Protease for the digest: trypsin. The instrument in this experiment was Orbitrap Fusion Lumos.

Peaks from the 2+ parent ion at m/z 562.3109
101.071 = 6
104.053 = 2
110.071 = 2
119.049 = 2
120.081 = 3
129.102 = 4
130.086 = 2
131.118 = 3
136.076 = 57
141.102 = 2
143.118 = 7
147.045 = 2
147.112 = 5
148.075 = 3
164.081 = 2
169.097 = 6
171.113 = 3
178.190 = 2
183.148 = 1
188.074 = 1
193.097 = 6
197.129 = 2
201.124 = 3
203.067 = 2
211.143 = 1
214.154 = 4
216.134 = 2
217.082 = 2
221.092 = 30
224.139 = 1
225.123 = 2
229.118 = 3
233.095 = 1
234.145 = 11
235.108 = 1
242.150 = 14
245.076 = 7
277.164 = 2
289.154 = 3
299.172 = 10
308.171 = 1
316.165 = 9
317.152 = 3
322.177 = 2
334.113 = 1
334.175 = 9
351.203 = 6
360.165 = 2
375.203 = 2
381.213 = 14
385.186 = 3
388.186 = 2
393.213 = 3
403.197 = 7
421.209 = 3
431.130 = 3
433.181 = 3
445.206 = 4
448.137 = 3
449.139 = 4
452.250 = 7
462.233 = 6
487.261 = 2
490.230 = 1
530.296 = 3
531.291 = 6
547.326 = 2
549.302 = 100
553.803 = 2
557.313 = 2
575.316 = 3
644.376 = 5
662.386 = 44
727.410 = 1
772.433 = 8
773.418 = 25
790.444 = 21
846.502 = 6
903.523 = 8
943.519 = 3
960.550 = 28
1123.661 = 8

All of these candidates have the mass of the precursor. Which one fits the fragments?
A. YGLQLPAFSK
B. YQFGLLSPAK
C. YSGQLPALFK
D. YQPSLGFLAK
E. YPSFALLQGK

A: YGLQLPAFSK.

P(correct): 99%
Fragment matches:
- imm Q, 101.071
- imm F, 120.081
- y1-18, 129.102
- y1-17, 130.086
- imm Y, 136.076
- internal PA-28, 141.102
- internal GL-28, 143.118
- y1, 147.112
- internal PA, 169.097
- internal GL, 171.113
- internal LP-28, 183.148
- a2, 193.097
- internal LP, 211.143
- internal LQ-28, 214.154
- y2-18, 216.134
- b2, 221.092
- y2, 234.145
- internal FS, 235.108
- internal LQ, 242.150
- internal GLQ, 299.172
- b3-18, 316.165
- b3, 334.175
- y3, 381.213
- internal PAFS, 403.197
- b4-17, 445.206
- y4, 452.250
- b4, 462.233
- y5-18, 531.291
- a5, 547.326
- y5, 549.302
- b5, 575.316
- y6-18, 644.376
- y6, 662.386
- y7-18, 772.433
- y7-17, 773.418
- y7, 790.444
- y8, 903.523
- y9-17, 943.519
- y9, 960.550